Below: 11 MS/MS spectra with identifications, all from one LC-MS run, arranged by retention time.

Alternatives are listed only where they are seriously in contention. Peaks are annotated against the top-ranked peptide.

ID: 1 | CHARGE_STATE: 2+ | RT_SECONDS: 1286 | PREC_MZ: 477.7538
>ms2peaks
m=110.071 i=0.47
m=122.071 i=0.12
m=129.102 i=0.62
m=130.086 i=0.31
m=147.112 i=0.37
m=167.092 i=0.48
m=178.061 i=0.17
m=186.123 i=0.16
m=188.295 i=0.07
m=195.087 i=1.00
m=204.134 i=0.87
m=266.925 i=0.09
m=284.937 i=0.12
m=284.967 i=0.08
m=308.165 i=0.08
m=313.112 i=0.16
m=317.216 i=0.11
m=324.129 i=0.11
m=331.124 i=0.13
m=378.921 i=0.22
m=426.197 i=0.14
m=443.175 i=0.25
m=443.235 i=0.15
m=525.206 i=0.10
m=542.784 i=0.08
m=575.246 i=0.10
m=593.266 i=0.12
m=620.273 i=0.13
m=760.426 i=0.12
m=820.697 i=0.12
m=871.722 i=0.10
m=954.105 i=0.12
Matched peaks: y1 +K = 147.112; y2 +G = 204.134; y3 +I = 317.216; y7 = 760.426; b2 +GH = 195.087; b3 +E = 324.129; b5 +NS = 525.206; y1-H2O = 129.102; y1-NH3 = 130.086; y2-H2O = 186.123; b6-H2O = 620.273; a2 = 167.092; internal ENS-H2O = 313.112; internal ENS = 331.124; Imm-H = 110.071
Candidates, best first:
#1 GHENSIIGK, probability 0.99
Calculated mass: 953.4930 Da; Precursor neutral mass: 953.493 Da

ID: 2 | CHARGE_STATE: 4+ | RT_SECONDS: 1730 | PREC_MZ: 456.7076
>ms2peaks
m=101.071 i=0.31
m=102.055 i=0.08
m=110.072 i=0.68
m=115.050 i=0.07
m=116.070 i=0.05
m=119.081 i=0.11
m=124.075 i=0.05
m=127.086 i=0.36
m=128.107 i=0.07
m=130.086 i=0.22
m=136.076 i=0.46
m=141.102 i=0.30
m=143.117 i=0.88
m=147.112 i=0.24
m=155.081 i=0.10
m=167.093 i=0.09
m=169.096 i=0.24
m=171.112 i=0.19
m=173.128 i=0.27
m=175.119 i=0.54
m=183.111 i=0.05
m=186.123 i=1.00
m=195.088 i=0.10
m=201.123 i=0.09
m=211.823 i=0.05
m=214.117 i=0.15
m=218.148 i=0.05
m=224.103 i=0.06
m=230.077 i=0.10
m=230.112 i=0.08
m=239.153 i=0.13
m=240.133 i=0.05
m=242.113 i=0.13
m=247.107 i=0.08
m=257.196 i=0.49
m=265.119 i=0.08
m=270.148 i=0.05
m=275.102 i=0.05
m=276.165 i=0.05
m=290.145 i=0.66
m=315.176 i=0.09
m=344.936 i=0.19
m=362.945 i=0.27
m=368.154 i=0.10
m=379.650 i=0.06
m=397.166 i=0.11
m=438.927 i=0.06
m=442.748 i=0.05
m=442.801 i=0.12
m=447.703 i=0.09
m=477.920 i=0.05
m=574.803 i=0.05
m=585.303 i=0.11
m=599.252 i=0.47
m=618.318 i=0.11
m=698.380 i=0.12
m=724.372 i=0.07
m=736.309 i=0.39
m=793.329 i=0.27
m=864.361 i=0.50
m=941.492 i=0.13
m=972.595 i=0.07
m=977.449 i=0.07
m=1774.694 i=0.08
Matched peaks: y1 +R = 175.119; y2 +D = 290.145; y5 +GHD = 599.252; y6 +H = 736.309; y7 +G = 793.329; y7^2+ = 397.166; y7^3+ = 265.119; y8 +A = 864.361; y9 +I = 977.449; b2 +NV = 214.117; a2 = 186.123; Imm-H = 110.072
Candidates, best first:
#1 NVGLDNSM(ox)IAGHGHDDR, probability 0.99
Calculated mass: 1822.8017 Da; Precursor neutral mass: 1822.801 Da

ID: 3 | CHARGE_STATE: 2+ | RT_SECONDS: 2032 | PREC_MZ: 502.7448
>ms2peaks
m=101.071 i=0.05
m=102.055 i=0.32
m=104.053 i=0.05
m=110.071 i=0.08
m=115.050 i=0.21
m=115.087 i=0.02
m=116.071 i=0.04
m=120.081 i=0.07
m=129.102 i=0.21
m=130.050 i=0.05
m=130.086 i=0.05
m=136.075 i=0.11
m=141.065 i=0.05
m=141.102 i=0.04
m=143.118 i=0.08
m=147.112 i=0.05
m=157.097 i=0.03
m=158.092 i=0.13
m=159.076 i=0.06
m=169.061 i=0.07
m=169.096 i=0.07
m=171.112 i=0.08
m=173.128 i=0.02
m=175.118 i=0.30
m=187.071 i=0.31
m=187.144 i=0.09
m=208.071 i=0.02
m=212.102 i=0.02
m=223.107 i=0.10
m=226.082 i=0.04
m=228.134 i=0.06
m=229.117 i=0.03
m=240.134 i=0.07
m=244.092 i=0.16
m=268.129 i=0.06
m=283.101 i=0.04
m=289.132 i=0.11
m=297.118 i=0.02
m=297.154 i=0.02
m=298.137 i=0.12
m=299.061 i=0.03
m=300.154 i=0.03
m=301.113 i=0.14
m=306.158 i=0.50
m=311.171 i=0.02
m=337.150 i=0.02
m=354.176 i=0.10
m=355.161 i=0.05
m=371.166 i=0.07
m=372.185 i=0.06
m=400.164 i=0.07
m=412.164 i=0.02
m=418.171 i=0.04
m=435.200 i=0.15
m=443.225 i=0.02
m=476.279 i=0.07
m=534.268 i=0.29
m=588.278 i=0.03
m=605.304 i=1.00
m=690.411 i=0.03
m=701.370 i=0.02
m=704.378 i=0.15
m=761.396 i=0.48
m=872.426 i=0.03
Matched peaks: y1 +R = 175.118; y2 +M = 306.158; y3 +E = 435.200; y4 +V = 534.268; y5 +A = 605.304; y6 +V = 704.378; y7 +G = 761.396; b2 +GG = 115.050; b3 +E = 244.092; b4 +G = 301.113; y1-NH3 = 158.092; y2-NH3 = 289.132; y3-NH3 = 418.171; y5-NH3 = 588.278; y8-H2O = 872.426; b3-H2O = 226.082; b4-H2O = 283.101; internal GV-CO = 129.102; internal VA-CO = 143.118; internal GV = 157.097; internal GE-CO = 159.076; internal GE-H2O = 169.061; internal VA = 171.112; internal GE = 187.071; internal GVA = 228.134; internal VE = 229.117; internal AVE = 300.154; Imm-E = 102.055; Imm-M = 104.053
Candidates, best first:
#1 GGEGVAVEMR, probability 0.99
Calculated mass: 1003.4757 Da; Precursor neutral mass: 1003.475 Da

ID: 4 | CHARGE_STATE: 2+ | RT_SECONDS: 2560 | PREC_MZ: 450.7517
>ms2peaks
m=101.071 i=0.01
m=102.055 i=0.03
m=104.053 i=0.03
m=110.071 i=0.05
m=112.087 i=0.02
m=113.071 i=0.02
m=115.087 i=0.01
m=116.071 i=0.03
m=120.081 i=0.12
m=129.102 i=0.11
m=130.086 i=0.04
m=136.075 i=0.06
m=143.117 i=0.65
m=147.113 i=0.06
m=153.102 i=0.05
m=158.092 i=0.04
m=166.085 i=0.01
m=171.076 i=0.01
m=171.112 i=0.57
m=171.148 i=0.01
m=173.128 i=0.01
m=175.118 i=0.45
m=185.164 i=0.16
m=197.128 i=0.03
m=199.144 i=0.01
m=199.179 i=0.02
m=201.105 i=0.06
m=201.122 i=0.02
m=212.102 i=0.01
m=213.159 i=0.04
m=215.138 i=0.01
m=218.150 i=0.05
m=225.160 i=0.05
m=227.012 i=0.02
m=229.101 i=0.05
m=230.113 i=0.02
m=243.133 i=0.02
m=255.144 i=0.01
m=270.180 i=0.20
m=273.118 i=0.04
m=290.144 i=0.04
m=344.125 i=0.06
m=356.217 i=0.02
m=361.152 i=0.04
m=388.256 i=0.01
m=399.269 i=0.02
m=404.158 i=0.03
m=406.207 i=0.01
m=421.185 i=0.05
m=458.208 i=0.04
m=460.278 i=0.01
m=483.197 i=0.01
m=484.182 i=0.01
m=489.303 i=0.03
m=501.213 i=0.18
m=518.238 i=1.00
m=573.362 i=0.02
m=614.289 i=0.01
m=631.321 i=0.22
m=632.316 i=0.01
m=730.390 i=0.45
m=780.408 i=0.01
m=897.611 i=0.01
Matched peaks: y1 +R = 175.118; y2 +D = 290.144; y3 +M = 421.185; y4 +P = 518.238; y5 +I = 631.321; y6 +V = 730.390; b2 +AV = 171.112; b3 +V = 270.180; y1-NH3 = 158.092; y2-NH3 = 273.118; y3-NH3 = 404.158; y4-NH3 = 501.213; y5-NH3 = 614.289; b2-H2O = 153.102; a2 = 143.117; internal VV-CO = 171.148; internal VI-CO = 185.164; internal VV = 199.144; internal PM-CO = 201.105; internal VI = 213.159; internal PM = 229.101; internal PMD = 344.125; Imm-M = 104.053; Imm-R-NH3 = 112.087
Candidates, best first:
#1 AVVIPMDR, probability 0.99
Calculated mass: 899.4899 Da; Precursor neutral mass: 899.489 Da

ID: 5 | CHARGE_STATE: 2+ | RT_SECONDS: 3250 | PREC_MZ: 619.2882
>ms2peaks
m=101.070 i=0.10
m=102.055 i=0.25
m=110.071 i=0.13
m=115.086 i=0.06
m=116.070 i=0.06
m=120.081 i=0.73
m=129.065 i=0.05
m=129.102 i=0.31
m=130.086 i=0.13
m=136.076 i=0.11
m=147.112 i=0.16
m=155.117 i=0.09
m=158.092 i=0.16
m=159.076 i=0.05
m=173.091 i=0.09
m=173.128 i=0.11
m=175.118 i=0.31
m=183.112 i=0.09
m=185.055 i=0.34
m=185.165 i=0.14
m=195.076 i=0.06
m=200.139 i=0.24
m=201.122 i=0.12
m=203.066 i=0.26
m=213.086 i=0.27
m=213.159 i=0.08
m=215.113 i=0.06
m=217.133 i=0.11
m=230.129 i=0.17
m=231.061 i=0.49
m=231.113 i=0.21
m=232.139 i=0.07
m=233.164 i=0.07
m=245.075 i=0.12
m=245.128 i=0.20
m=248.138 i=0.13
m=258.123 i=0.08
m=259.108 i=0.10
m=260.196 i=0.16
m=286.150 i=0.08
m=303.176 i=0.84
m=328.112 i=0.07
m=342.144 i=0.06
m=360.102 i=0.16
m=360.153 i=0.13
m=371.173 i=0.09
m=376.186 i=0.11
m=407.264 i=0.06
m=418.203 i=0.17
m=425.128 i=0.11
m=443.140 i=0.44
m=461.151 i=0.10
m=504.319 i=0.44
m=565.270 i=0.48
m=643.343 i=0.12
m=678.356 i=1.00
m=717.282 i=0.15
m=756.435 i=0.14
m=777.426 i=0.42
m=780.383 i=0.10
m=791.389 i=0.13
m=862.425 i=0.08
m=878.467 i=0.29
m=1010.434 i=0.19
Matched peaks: y1 +R = 175.118; y2 +G = 232.139; y3 +A = 303.176; y4 +D = 418.203; y5 +F = 565.270; y6 +I = 678.356; y7 +V = 777.426; y8 +T = 878.467; b2 +DD = 231.061; b3 +E = 360.102; b4 +T = 461.151; y1-NH3 = 158.092; y2-NH3 = 215.113; y3-NH3 = 286.150; b4-H2O = 443.140; a2 = 203.066; internal AG-CO = 101.070; internal AG = 129.065; internal TV-CO = 173.128; internal TV-H2O = 183.112; internal VI-CO = 185.165; internal TV = 201.122; internal VI = 213.159; internal DE = 245.075; internal IFD = 376.186; Imm-E = 102.055; Imm-F = 120.081
Candidates, best first:
#1 DDETVIFDAGR, probability 0.99
Calculated mass: 1236.5622 Da; Precursor neutral mass: 1236.562 Da
Probable co-eluting peptide: QFTAGDDPFLK (2+, m/z 619.81): y1 = 147.112; y2 = 260.196; y3 = 407.264; y4 = 504.319; y7 = 791.389; y8 = 862.425

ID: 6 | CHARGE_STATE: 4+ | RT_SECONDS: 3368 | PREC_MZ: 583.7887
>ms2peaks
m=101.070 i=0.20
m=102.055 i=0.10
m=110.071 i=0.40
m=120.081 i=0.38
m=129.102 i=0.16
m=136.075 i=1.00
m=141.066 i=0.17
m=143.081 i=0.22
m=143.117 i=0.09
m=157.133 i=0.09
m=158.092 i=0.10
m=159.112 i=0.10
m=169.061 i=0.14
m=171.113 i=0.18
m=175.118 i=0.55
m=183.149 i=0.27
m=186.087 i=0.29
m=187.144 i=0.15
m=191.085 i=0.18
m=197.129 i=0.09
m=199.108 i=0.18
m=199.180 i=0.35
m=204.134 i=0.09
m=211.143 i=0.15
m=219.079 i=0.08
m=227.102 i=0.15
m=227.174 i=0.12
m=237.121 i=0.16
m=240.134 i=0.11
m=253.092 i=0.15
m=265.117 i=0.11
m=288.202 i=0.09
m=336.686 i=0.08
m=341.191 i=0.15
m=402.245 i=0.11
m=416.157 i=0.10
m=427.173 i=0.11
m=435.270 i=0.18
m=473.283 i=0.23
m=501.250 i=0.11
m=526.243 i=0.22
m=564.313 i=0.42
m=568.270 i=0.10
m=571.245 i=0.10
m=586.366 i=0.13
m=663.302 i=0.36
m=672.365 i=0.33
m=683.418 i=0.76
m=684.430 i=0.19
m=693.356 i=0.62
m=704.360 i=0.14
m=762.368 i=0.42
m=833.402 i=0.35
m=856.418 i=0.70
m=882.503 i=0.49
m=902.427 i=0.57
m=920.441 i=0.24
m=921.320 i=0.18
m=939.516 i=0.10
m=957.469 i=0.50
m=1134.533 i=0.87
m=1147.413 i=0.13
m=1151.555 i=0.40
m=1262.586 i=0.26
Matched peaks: y1 +R = 175.118; y2 +I = 288.202; y3 +F = 435.270; y4 +E = 564.313; y5 +E = 693.356; y6 +Y = 856.418; y7 +T = 957.469; b2 +SM = 219.079; b4 +AH = 427.173; b5 +V = 526.243; b6 +H = 663.302; b7 +V = 762.368; b8 +A = 833.402; b9 +S = 920.441; b11 +VD = 1134.533; b12 +Q = 1262.586; y1-NH3 = 158.092; b9-H2O = 902.427; b10-H2O^2+ = 501.250; a2 = 191.085; internal VA-CO = 143.117; internal VA = 171.113; internal TY-CO = 237.121; internal TY = 265.117; Imm-Q = 101.070; Imm-E = 102.055; Imm-H = 110.071; Imm-F = 120.081; Imm-Y = 136.075
Candidates, best first:
#1 SMAHVHVASVDQLTYEEFIR, probability 0.99
Calculated mass: 2331.1318 Da; Precursor neutral mass: 2331.126 Da

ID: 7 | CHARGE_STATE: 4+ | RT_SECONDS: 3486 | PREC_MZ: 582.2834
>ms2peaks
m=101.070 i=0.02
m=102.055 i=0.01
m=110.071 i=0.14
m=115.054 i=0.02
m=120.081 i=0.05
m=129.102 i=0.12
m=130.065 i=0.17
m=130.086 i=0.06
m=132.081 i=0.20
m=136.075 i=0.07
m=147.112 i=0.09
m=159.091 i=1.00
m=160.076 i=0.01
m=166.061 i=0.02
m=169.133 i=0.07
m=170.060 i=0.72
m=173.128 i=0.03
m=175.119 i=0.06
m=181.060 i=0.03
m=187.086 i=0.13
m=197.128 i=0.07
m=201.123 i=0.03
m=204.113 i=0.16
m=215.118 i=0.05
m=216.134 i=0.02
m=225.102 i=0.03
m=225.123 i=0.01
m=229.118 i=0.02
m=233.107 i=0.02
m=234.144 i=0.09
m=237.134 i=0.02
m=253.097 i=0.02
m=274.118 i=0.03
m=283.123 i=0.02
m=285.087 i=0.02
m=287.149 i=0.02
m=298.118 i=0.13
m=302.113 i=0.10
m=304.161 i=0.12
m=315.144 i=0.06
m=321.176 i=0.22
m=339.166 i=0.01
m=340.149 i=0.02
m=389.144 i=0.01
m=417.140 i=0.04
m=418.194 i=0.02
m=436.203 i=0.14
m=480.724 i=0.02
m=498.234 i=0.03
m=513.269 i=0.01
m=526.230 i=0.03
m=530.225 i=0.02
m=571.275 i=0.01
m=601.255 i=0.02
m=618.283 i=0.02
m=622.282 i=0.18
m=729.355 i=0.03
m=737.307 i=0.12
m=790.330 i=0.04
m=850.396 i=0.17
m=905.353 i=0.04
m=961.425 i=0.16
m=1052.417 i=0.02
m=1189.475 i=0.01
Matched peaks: y1 +R = 175.119; y2 +E = 304.161; y5 +QAD = 618.283; y7 +GD = 790.330; y8 +D = 905.353; y9 +F = 1052.417; y10 +H = 1189.475; b6 = 729.355; y5-NH3 = 601.255; Imm-Q = 101.070; Imm-E = 102.055; Imm-H = 110.071; Imm-F = 120.081; Imm-W = 159.091
Candidates, best first:
#1 WKEDLGIPVVHFDGDQADER, probability 0.90
Calculated mass: 2325.1026 Da; Precursor neutral mass: 2325.104 Da
Probable co-eluting peptide: WQLDWDSSK (2+, m/z 582.77): y1 = 147.112; y2 = 234.144; b2 = 315.144; y3 = 321.176; y4 = 436.203; y5 = 622.282; y6 = 737.307; y7 = 850.396

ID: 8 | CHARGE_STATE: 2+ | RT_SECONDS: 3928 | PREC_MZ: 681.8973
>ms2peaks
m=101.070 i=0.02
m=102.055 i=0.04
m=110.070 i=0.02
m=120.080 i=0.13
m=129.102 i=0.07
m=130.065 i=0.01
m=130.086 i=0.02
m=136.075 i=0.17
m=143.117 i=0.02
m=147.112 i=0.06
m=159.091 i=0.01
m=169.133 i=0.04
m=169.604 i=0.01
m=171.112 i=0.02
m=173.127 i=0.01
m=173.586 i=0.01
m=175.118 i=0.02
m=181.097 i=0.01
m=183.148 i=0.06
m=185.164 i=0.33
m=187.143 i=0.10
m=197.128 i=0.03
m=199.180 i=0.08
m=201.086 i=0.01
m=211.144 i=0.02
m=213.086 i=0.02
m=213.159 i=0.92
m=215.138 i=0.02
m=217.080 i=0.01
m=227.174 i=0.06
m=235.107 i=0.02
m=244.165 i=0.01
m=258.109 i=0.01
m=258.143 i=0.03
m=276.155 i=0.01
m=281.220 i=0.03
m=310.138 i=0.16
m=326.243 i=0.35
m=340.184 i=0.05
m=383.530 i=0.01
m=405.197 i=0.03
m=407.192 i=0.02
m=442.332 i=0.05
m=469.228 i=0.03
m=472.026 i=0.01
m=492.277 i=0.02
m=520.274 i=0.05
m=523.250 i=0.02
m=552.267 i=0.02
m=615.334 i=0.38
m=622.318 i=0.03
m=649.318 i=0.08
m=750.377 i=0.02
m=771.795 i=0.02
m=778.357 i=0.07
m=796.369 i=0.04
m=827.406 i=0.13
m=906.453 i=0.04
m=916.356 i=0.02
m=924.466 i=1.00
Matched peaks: y1 +K = 147.112; y2 +E = 276.155; y3 +E = 405.197; y5 +PL = 615.334; y7 +PD = 827.406; y8 +P = 924.466; b2 +VL = 213.159; b3 +L = 326.243; y1-H2O = 129.102; y1-NH3 = 130.086; y2-H2O = 258.143; y8-H2O = 906.453; a2 = 185.164; internal IP-CO = 183.148; internal LL-CO = 199.180; internal IP = 211.144; internal PD = 213.086; internal LL = 227.174; internal PPD = 310.138; internal PLE = 340.184; internal PPDP = 407.192; internal PLEE = 469.228; internal PPDPL = 520.274; internal PDPLE = 552.267; internal PPDPLE = 649.318; Imm-E = 102.055
Candidates, best first:
#1 VLLIPPDPLEEK, probability 0.99
Calculated mass: 1361.7806 Da; Precursor neutral mass: 1361.780 Da

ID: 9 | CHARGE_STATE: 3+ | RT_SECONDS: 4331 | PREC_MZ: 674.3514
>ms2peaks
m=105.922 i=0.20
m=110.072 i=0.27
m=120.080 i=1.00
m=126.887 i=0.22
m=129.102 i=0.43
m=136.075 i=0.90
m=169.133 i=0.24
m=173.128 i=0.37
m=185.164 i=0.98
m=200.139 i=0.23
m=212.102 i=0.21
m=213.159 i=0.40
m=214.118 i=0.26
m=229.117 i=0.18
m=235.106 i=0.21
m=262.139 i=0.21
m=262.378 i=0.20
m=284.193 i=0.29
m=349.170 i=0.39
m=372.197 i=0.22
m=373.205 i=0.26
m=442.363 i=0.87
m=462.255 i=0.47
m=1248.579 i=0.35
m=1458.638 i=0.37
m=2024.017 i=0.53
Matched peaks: y2 +DK = 262.139; y3 +S = 349.170; y4 +L = 462.255; y11 = 1248.579; b2 +VL = 213.159; b3 +A = 284.193; y1-H2O = 129.102; a2 = 185.164; internal AAA = 214.118; Imm-F = 120.080
Candidates, best first:
#1 VLAAAFSIDNTDDLILSDK, probability 0.90
Calculated mass: 2020.0365 Da; Precursor neutral mass: 2020.032 Da

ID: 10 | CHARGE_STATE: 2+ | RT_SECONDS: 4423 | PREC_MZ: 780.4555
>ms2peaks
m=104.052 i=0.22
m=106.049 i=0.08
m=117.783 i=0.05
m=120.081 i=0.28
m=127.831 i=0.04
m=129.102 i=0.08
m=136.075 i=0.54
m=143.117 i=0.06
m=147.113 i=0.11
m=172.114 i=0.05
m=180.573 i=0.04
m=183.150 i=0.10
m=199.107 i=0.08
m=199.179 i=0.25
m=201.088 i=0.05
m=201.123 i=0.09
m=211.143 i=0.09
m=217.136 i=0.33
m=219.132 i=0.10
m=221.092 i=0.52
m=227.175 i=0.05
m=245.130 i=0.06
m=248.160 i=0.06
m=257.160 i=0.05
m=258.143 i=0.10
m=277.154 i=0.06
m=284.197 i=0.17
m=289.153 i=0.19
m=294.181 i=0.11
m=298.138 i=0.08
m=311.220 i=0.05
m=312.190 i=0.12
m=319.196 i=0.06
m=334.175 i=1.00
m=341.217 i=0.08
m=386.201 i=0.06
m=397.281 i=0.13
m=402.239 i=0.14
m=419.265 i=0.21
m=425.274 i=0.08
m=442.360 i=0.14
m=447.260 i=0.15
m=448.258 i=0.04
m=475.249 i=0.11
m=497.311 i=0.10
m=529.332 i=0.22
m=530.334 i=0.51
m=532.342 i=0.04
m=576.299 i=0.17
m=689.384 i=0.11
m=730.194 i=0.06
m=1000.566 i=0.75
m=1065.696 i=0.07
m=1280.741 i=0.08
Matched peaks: y1 +K = 147.113; y4 +AEQ = 475.249; y5 +T = 576.299; y6 +L = 689.384; y9 +PTL = 1000.566; b2 +YG = 221.092; b3 +L = 334.175; b4 +I = 447.260; y1-H2O = 129.102; y2-H2O = 257.160; y2-NH3 = 258.143; y3-H2O = 386.201; a4 = 419.265; internal LP-CO = 183.150; internal PT = 199.107; internal LI-CO = 199.179; internal AE = 201.088; internal LP = 211.143; internal LI = 227.175; internal GLI = 284.197; internal LPT-H2O = 294.181; internal LPT = 312.190; internal GLIL = 397.281; internal ILPT = 425.274; Imm-Y = 136.075
Candidates, best first:
#1 YGLILPTLLTAEQK, probability 0.99
Calculated mass: 1558.8970 Da; Precursor neutral mass: 1558.896 Da

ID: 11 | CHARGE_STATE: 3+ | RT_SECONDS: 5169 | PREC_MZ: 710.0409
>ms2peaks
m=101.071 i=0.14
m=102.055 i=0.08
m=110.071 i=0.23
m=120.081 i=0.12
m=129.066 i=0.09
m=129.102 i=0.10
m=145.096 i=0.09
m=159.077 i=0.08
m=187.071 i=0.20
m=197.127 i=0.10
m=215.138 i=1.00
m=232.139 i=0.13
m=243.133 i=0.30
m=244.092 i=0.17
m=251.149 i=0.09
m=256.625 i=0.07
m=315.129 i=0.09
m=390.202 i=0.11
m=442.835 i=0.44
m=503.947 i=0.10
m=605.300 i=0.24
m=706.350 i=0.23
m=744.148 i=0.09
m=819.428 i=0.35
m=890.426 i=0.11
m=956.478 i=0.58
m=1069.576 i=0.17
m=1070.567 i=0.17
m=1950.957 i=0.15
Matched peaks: y2 +GR = 232.139; y5 +PFE = 605.300; y6 +T = 706.350; y7 +I = 819.428; y8 +H = 956.478; y9 +L = 1069.576; b2 +EI = 243.133; a1 = 102.055; a2 = 215.138; internal AD-CO = 159.077; internal AD = 187.071; internal DQ = 244.092; internal LH = 251.149; internal ADQ = 315.129; internal FLE = 390.202; Imm-Q = 101.071; Imm-H = 110.071; Imm-F = 120.081
Candidates, best first:
#1 EIADQFLELLHITPFEGR, probability 0.90
Calculated mass: 2127.1001 Da; Precursor neutral mass: 2127.101 Da

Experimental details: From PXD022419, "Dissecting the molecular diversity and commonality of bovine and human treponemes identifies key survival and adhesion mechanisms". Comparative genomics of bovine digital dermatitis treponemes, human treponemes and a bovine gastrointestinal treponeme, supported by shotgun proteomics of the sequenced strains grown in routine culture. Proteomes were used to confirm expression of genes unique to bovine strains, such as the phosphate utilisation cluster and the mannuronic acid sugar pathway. The sample: material: cell pellet. Cleavage enzyme: trypsin. Data were collected on Q Exactive.